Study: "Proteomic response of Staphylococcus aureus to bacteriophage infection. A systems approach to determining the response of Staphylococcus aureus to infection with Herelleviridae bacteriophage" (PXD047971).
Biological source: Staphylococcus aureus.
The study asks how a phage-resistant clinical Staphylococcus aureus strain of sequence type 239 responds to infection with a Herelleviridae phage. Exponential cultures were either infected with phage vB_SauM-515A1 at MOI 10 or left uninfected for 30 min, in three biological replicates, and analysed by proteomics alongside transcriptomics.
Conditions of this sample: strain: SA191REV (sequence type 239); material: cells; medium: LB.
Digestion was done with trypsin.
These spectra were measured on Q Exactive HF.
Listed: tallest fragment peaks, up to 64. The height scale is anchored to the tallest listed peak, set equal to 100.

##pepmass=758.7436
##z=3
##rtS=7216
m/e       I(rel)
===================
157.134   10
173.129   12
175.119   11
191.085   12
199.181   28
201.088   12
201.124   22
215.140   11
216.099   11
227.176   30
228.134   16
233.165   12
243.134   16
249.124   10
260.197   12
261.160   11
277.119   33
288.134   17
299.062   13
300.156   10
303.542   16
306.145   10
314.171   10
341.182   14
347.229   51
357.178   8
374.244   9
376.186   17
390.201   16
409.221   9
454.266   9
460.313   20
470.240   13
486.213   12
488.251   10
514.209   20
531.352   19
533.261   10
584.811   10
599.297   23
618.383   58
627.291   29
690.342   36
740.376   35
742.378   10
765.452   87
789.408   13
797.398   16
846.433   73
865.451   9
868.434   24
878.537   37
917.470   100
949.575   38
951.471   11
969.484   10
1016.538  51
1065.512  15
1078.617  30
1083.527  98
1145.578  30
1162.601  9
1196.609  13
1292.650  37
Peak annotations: 173.129 -> internal LS-CO, 191.085 -> a2, 199.181 -> internal LL-CO, 201.088 -> internal EA, 201.124 -> internal LS, 215.140 -> internal IE-CO, 216.099 -> internal TGG, 227.176 -> internal LL, 228.134 -> internal GGI, 233.165 -> internal IF-CO, 243.134 -> internal IE, 260.197 -> y2, 261.160 -> internal IF, 288.134 -> internal FSA-H2O, 300.156 -> internal GIE, 306.145 -> internal FSA, 314.171 -> internal IEA, 347.229 -> y3, 357.178 -> internal GGIE, 390.201 -> b8-H2O++, 409.221 -> internal TGHL, 460.313 -> y4, 486.213 -> a5, 514.209 -> b5, 531.352 -> y5, 533.261 -> b12-H2O++, 599.297 -> a6, 618.383 -> y6, 627.291 -> b6, 740.376 -> b7, 765.452 -> y7, 797.398 -> b8, 868.434 -> b9, 878.537 -> y8, 949.575 -> y9, 951.471 -> b10-H2O, 969.484 -> b10, 1065.512 -> b12-H2O, 1078.617 -> y10, 1083.527 -> b12, 1196.609 -> b13
Best candidate: SMTGHLLGATGGIEAIFSALSIK
How sure: 99%
Modified residues: none; Molecular formula: C101H168N26O31S; Calculated mass: 2273.2090 Da; Precursor mass error: +0.0 ppm; Matched intensity: 63%; Bonds covered: 16 of 22; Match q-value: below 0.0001; Order not shown by the fragments: S1-H5, I22-K23